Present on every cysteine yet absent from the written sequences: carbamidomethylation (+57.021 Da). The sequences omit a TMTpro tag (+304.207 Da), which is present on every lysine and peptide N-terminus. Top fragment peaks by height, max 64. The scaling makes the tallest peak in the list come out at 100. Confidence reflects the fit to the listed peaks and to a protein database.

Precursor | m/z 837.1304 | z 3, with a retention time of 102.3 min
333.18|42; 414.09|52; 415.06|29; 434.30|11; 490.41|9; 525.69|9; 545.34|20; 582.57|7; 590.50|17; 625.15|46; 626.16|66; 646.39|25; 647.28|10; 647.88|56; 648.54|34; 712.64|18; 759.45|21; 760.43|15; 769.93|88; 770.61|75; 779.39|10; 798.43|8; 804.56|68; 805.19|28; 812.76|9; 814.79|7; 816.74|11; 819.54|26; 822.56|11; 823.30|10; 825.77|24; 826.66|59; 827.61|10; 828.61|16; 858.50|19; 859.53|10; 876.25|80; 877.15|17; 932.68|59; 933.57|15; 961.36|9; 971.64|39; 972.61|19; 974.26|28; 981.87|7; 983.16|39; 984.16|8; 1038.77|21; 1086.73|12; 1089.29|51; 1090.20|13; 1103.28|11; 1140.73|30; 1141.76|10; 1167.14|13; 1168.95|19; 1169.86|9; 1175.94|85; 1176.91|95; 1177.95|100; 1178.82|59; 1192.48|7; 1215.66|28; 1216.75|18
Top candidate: ELKAEDEDIVLTPDGTR
How sure: 99%
Alternative assignments: none close
Modifications: only the fixed ones
Monoisotopic mass: 2508.3568 Da
Error: +5.0 ppm
Share of listed intensity explained: 43%
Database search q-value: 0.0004
Precursor neutral mass: 2508.369 Da
Residues whose order the peaks leave open: A4-E5, P13-D14, G15-R17
Marked peaks:
m/z 333.18: y3
m/z 545.34: y5
m/z 646.39: y6
m/z 759.45: y7
m/z 858.50: y8
m/z 971.64: y9
m/z 1086.73: y10
m/z 1215.66: y11
m/z 981.87: y15^2
m/z 1038.77: y16^2
m/z 434.30: b1
m/z 490.41: b3^2
m/z 590.50: b5^2
m/z 647.88: b6^2
m/z 712.64: b7^2
m/z 769.93: b8^2
m/z 826.66: b9^2
m/z 876.25: b10^2
m/z 932.68: b11^2
m/z 983.16: b12^2
m/z 1089.29: b14^2
m/z 974.26: b12-H2O^2
m/z 647.28: y6 M+1
m/z 859.53: y8 M+1
m/z 972.61: y9 M+1
m/z 1216.75: y11 M+1

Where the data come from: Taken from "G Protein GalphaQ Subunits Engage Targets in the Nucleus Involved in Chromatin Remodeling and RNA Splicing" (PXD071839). Organism(s): Homo sapiens. Conditions of this sample: strain: HEK293A; material: cells; extract: streptavidin pulldown of biotinylated proteins; multiplexed conditions: Galphaq(Q209L)-TurboID, Galphaq(wild type)-TurboID, TurboID-CaaX control. Peptides were produced with trypsin as the protease. Acquisition details: instrument Orbitrap Fusion, fragmentation CID. Fragment masses are of low resolution, good to about 0.5 m/z.